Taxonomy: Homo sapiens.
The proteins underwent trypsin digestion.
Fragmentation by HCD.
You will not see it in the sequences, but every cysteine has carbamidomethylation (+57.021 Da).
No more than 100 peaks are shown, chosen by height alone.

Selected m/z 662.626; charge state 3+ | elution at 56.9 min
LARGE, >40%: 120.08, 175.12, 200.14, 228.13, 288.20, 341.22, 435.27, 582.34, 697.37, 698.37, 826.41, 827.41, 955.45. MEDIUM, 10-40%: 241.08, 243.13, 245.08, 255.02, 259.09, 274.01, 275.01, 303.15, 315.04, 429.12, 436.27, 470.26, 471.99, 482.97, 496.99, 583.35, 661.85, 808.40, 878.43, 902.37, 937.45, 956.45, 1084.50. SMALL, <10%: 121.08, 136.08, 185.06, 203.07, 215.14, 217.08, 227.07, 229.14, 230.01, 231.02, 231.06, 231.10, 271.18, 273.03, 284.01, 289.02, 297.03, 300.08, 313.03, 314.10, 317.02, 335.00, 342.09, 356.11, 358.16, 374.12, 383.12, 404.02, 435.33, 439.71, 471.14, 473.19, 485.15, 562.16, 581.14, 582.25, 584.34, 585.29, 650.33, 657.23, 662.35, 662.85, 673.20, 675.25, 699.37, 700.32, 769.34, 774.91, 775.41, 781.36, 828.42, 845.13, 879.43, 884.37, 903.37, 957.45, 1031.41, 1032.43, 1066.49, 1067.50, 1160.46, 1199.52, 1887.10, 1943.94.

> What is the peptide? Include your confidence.
NLLEDDSDEEEDFFLR (very strong, 99%)

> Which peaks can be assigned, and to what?
y1 +R at 175.12; y2 +L at 288.20; y3 +F at 435.27; y4 +F at 582.34; y5 +D at 697.37; y6 +E at 826.41; y7 +E at 955.45; y8 +E at 1084.50; y9 +D at 1199.52; b2 +NL at 228.13; b3 +L at 341.22; b4 +E at 470.26; b5 +D at 585.29; b6 +D at 700.32; b8 +SD at 902.37; b9 +E at 1031.41; b10 +E at 1160.46; y2-NH3 at 271.18; y6-H2O at 808.40; y7-H2O at 937.45; y8-H2O at 1066.49; b7-H2O at 769.34; a2 at 200.14; internal DS-H2O at 185.06; internal DS at 203.07; internal LE-CO at 215.14; internal ED-CO at 217.08; internal ED-H2O at 227.07; internal DD at 231.06; internal EE-CO at 231.10; internal EE-H2O at 241.08; internal LE at 243.13; internal ED at 245.08; internal EE at 259.09; internal DEE-H2O at 356.11; internal LED at 358.16; internal DEE at 374.12; internal LEDD at 473.19; imm. F at 120.08; imm. F M+1 at 121.08; b2 M+1 at 229.14; y3 M+1 at 436.27; y4 M+1 at 583.35; y4 M+2 at 584.34; y5 M+1 at 698.37; y5 M+2 at 699.37; y6 M+1 at 827.41; y6 M+2 at 828.42; b8 M+1 at 903.37; y7 M+1 at 956.45; y7 M+2 at 957.45; y8-H2O M+1 at 1067.50

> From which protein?
Vesicle-associated membrane protein 4 (VAMP4, O75379), residues 24 to 39.

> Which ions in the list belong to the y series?
y1, y2, y3, y4, y5, y6, y7, y8 and y9.

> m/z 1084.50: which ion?
The ion y8 accounts for m/z 1084.50: the last 8 residues (EEEDFFLR), charge 1+.

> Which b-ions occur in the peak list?
b2, b3, b4, b5, b6, b8, b9 and b10.